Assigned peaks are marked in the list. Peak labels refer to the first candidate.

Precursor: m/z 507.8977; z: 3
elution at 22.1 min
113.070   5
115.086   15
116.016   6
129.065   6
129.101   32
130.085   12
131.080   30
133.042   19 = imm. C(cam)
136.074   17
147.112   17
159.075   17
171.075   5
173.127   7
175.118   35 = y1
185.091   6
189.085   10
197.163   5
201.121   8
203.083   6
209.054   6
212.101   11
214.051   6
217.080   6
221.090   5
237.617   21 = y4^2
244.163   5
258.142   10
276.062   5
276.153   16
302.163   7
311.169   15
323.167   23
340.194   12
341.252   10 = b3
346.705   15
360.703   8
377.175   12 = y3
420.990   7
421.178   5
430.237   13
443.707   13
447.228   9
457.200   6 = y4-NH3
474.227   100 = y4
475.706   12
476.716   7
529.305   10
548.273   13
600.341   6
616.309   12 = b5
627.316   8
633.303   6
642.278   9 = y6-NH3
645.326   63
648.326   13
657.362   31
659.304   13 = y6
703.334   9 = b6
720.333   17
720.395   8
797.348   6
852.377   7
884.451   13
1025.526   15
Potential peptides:
  KVIC[Carbamidomethyl]DSC[Carbamidomethyl]GQPSDR (99%)
Elemental formula: C59H100N20O23S2
Theoretical neutral mass: 1520.6712 Da
Explained intensity: 28%
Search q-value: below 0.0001
Protein's organism: Sparus aurata
Order taken from the database: K1-I3, C4-D5, G8-Q9, S11-D12

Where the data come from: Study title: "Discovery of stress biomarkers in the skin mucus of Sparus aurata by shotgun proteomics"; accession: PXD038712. This one is from Sparus aurata. Recorded for this sample: material: skin mucus; treatment: hypoxia. Protease: trypsin. The peptides were measured on Q Exactive.